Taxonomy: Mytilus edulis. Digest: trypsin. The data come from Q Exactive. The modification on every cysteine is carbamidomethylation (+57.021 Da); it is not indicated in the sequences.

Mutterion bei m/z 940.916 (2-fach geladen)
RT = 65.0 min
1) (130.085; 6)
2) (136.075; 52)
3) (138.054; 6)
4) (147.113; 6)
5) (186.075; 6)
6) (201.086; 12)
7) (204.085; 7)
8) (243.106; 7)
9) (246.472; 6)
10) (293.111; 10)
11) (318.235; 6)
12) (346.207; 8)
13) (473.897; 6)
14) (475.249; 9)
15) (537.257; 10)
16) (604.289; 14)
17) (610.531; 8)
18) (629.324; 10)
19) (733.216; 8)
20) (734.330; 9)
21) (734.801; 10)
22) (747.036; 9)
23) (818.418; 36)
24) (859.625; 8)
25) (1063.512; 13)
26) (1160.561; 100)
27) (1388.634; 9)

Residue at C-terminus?
Lysine, i.e. K.

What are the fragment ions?
147.113 is y1, 346.207 is y3, 475.249 is y4, 604.289 is y5, 818.418 is y7, 1063.512 is y9, 1160.561 is y10, 1388.634 is y12, 201.086 is b2, 130.085 is y1-NH3, 293.111 is int. YE, 136.075 is Y immonium

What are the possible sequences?
1) EAYENNPNMTLEEAQK, 0.99

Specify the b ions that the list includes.
b2.